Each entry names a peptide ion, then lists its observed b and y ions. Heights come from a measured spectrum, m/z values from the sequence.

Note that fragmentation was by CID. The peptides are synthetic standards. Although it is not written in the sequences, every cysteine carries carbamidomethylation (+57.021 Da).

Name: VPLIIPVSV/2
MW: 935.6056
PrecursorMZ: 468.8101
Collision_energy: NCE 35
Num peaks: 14
197.128 1 b2
205.118 34 y2
304.187 1 y3
310.213 1 b3
401.239 90 y4
423.297 7 b4
514.324 3 y5
536.381 100 b5
627.408 1 y6
633.433 1 b6
732.502 70 b7
740.492 1 y7
819.534 44 b8
837.544 1 y8

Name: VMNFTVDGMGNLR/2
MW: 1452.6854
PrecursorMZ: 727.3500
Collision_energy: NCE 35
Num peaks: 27
231.116 3 b2
288.203 7 y2
324.168 1 y6 2+
345.159 11 b3
402.246 8 y3
431.216 1 y8 2+
459.267 47 y4
492.228 18 b4
555.274 3 y10 2+
590.308 11 y5
593.275 15 b5
612.296 30 y11 2+
647.329 54 y6
677.816 10 y12 2+
692.344 20 b6
762.356 100 y7
807.371 27 b7
861.425 54 y8
864.392 5 b8
962.472 62 y9
995.432 19 b9
1052.454 7 b10
1109.541 23 y10
1166.497 7 b11
1223.584 23 y11
1279.581 5 b12
1354.624 1 y12

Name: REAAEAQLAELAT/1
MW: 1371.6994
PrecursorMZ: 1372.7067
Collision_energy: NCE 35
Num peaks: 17
428.225 3 b4
433.229 1 y4
504.266 1 y5
557.268 28 b5
617.350 1 y6
628.305 7 b6
745.409 1 y7
756.363 7 b7
816.446 1 y8
869.448 8 b8
940.485 15 b9
1016.526 1 y10
1069.527 100 b10
1087.563 2 y11
1182.611 22 b11
1216.606 1 y12
1253.648 65 b12

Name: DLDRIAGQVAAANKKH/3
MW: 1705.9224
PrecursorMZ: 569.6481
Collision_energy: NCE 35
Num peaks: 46
206.637 1 y3 2+
229.118 1 b2
250.627 1 b4 2+
263.658 1 y4 2+
284.172 1 y2
299.177 1 y5 2+
307.169 1 b5 2+
334.696 4 y6 2+
342.687 1 b6 2+
344.145 1 b3
370.214 6 y7 2+
371.198 2 b7 2+
412.267 2 y3
419.748 3 y8 2+
435.227 8 b8 2+
483.778 1 y9 2+
484.762 9 b9 2+
500.246 1 b4
512.288 1 y10 2+
520.280 4 b10 2+
526.310 5 y4
547.807 2 y11 2+
555.799 3 b11 2+
591.317 1 b12 2+
597.347 9 y5
613.330 3 b5
648.339 1 b13 2+
668.384 15 y6
682.399 1 y13 2+
684.367 7 b6
712.386 2 b14 2+
739.421 16 y7
741.389 4 b7
776.434 100 b15 2+
796.455 1 y15 2+
838.489 3 y8
869.448 19 b8
966.548 1 y9
968.516 8 b9
1023.569 1 y10
1039.553 4 b10
1094.607 1 y11
1110.590 3 b11
1181.627 3 b12
1295.670 2 b13
1423.765 1 b14

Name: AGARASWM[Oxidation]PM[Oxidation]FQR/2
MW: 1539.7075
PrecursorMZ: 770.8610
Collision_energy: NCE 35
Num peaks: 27
303.178 1 y2
356.204 1 b4
421.188 1 y6 2+
424.198 1 b8 2+
427.241 1 b5
450.246 1 y3
514.228 1 y7 2+
514.273 1 b6
546.242 1 b10 2+
593.263 1 y9 2+
597.281 1 y4
671.313 1 y10 2+
694.334 3 y5
700.353 2 b7
706.832 100 y11 2+
735.342 3 y12 2+
841.370 1 y6
847.388 3 b8
944.441 1 b9
1027.449 1 y7
1091.476 1 b10
1114.481 1 y8
1185.518 1 y9
1238.545 1 b11
1341.619 1 y10
1366.603 1 b12
1412.656 1 y11

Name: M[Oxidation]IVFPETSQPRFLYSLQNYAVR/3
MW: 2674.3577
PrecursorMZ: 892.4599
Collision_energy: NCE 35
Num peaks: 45
261.127 2 b2
274.187 1 y2
345.224 1 y3
360.195 13 b3
432.240 1 y7 2+
507.264 6 b4
508.288 2 y4
557.288 1 y9 2+
604.316 1 b5
622.331 2 y5
651.829 1 b11 2+
687.364 1 y11 2+
725.363 1 b12 2+
733.359 2 b6
750.389 3 y6
765.415 1 y12 2+
781.905 1 b13 2+
813.941 8 y13 2+
834.407 2 b7
863.437 5 b14 2+
863.473 5 y7
877.970 5 y14 2+
906.953 1 b15 2+
921.439 3 b8
921.487 3 y15 2+
950.505 1 y8
972.010 4 y16 2+
1027.524 2 b17 2+
1036.532 3 y17 2+
1049.497 2 b9
1085.058 100 y18 2+
1113.569 2 y9
1146.550 1 b10
1158.592 88 y19 2+
1166.078 1 b19 2+
1201.596 1 b20 2+
1208.126 54 y20 2+
1226.653 1 y10
1251.130 1 b21 2+
1264.668 2 y21 2+
1302.651 1 b11
1373.721 1 y11
1449.719 1 b12
1626.875 1 y13
1725.867 1 b14

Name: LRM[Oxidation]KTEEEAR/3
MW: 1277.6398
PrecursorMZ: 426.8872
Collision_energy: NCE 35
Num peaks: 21
175.119 4 y1
188.103 5 y3 2+
246.156 72 y2
252.624 2 y4 2+
270.192 6 b2
273.165 5 b4 2+
317.146 4 y5 2+
323.689 7 b5 2+
367.669 11 y6 2+
375.199 42 y3
388.210 18 b6 2+
417.228 56 b3
452.731 4 b7 2+
504.241 100 y4
505.235 25 y8 2+
517.253 25 b8 2+
545.323 76 b4
633.284 24 y5
646.370 11 b5
734.332 11 y6
775.413 4 b6

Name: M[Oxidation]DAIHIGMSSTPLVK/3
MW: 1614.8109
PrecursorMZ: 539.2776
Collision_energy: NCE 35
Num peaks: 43
228.663 4 y4 2+
246.181 5 y2
263.070 19 b2
279.186 4 y5 2+
292.628 10 b5 2+
322.703 5 y6 2+
334.107 21 b3
349.171 18 b6 2+
359.265 3 y3
366.219 7 y7 2+
377.681 23 b7 2+
431.739 31 y8 2+
443.202 13 b8 2+
447.191 9 b4
456.318 35 y4
460.250 5 y9 2+
486.717 18 b9 2+
516.792 56 y10 2+
530.234 32 b10 2+
557.366 24 y5
580.757 6 b11 2+
584.250 41 b5
585.321 51 y11 2+
629.284 3 b12 2+
641.863 43 y12 2+
644.398 47 y6
677.382 100 y13 2+
685.826 7 b13 2+
697.334 5 b6
731.430 72 y7
734.895 68 y14 2+
735.360 68 b14 2+
754.355 15 b7
862.470 38 y8
885.396 8 b8
919.492 49 y9
972.428 2 b9
1032.576 7 y10
1059.460 1 b10
1160.507 1 b11
1169.635 1 y11
1353.756 1 y13
1370.644 1 b13

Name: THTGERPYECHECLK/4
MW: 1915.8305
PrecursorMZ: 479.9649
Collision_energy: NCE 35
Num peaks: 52
147.113 2 y1
170.584 1 b3 2+
228.114 1 b6 3+
229.448 1 y5 3+
239.114 23 b2
260.197 1 y2
260.465 1 b7 3+
263.616 1 b5 2+
275.139 1 y4 2+
282.791 1 y6 3+
325.806 1 y7 3+
340.162 6 b3
341.667 4 b6 2+
343.668 8 y5 2+
357.833 1 b9 3+
380.160 1 y8 3+
390.193 1 b7 2+
397.183 1 b4
411.177 2 b10 3+
412.511 4 y9 3+
420.228 8 y3
423.683 42 y6 2+
456.863 6 b11 3+
488.205 2 y7 2+
499.877 3 b12 3+
507.559 6 y11 3+
536.246 13 b9 2+
549.270 16 y4
553.221 10 b13 3+
560.249 100 y13 3+
569.736 1 y8 2+
590.916 15 b14 3+
605.935 7 y14 3+
616.262 4 b10 2+
618.263 15 y9 2+
682.327 2 b6
684.791 1 b11 2+
686.329 6 y5
696.313 2 y10 2+
749.312 1 b12 2+
760.835 2 y11 2+
779.379 1 b7
789.345 2 y12 2+
829.328 1 b13 2+
839.869 1 y13 2+
846.360 1 y6
942.443 1 b8
975.402 1 y7
1071.485 1 b9
1138.466 1 y8
1231.516 1 b10
1235.518 1 y9

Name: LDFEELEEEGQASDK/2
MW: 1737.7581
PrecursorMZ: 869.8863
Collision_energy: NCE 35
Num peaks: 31
262.140 5 y2
349.172 26 y3
376.187 4 b3
420.209 35 y4
432.191 1 y8 2+
505.229 11 b4
548.267 16 y5
553.254 1 y10 2+
605.289 100 y6
617.775 3 y11 2+
634.272 35 b5
682.297 2 y12 2+
734.332 62 y7
747.356 60 b6
755.831 46 y13 2+
813.344 2 y14 2+
863.374 39 y8
876.399 9 b7
992.417 100 y9
1005.441 42 b8
1105.501 56 y10
1134.484 64 b9
1191.505 19 b10
1234.543 37 y11
1319.564 40 b11
1363.586 11 y12
1390.601 42 b12
1477.633 13 b13
1510.654 1 y13
1592.660 10 b14
1625.681 1 y14